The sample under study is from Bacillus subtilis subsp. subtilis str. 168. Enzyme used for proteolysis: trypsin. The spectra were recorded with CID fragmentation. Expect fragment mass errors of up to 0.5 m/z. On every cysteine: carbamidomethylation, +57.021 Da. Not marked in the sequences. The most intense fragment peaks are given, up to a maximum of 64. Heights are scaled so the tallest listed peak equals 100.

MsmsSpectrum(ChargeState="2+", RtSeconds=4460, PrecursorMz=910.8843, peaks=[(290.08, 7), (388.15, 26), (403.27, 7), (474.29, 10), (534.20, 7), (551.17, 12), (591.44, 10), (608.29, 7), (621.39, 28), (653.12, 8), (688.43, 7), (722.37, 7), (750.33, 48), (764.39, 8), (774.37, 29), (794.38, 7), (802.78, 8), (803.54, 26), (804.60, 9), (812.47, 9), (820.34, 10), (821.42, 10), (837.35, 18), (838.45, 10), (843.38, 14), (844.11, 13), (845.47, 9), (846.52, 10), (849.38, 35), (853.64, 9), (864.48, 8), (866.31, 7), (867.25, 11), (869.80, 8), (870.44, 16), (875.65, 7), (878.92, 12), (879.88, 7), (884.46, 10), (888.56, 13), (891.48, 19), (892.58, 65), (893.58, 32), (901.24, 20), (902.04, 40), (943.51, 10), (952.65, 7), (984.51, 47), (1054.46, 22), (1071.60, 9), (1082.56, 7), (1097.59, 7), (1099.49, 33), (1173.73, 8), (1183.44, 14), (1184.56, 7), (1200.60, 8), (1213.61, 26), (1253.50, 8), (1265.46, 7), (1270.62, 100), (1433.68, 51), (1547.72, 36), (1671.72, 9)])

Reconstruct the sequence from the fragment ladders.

Given a precursor m/z of 910.8843 and a charge of 2+, the neutral mass equals 1819.754 Da.

With water plus a proton (19.018) as the starting point, the y ladder from the C-terminus reads:
y2 290.08: +271.06 = possibly D + R (order not shown)
y3 403.27: +113.19 = L/I
y4 474.29: +71.02 = A
y5 621.39: +147.10 = a gap consistent with F, or M(+15.99)
y6 750.33: +128.94 = E
y8 984.51: +234.18 = possibly A + Y, or F + S, or H + P, or M(+15.99) + S (order not shown)
y9 1099.49: +114.98 = D
y10 1213.61: +114.12 = N
y11 1270.62: +57.01 = G
y12 1433.68: +163.06 = Y
y13 1547.72: +114.04 = N
Whole peptide (MH+) minus the last y ion: 273.04 = possibly C(+57.02) + L/I, or S + W (order not shown)

Reading the b ions from the N-terminus, with a proton (1.007) as the start:
b ion 388.15: +387.14 = a stretch that the mass alone does not identify
b ion 551.17: +163.02 = Y
b ion 608.29: +57.12 = G
b ion 722.37: +114.08 = N
b ion 837.35: +114.98 = D
b ion 1071.60: +234.25 = possibly A + Y, or F + S, or H + P, or M(+15.99) + S (order not shown)
b ion 1200.60: +129.00 = E

So far the sequence reads {273.04}NYGND{234.25}E{147.10}AL{271.06}, with masses in place of the unread parts. L = Leu or Ile.

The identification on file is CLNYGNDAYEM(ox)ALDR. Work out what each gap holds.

- C(cam)L: calculated 273.115, observed 273.04
- AY: calculated 234.100, observed 234.25
- M(ox): calculated 147.035, observed 147.10
- DR: calculated 271.128, observed 271.06
Total: 1819.751 Da calculated, 1819.754 Da from the precursor.

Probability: 0.99
Peak assignments: 290.08 [y2], 388.15 [b3], 403.27 [y3], 474.29 [y4], 534.20 [b4-NH3], 551.17 [b4], 608.29 [b5], 621.39 [y5], 722.37 [b6], 750.33 [y6], 774.37 [y13^2+], 820.34 [b7-NH3], 837.35 [b7], 838.45 [b7 isotope], 891.48 [b8-NH3], 902.04 [parent-H2O^2+], 984.51 [y8], 1054.46 [b9-NH3], 1071.60 [b9], 1082.56 [y9-NH3], 1099.49 [y9], 1183.44 [b10-NH3], 1184.56 [b10-NH3 isotope], 1200.60 [b10], 1213.61 [y10], 1253.50 [y11-NH3], 1270.62 [y11], 1433.68 [y12], 1547.72 [y13]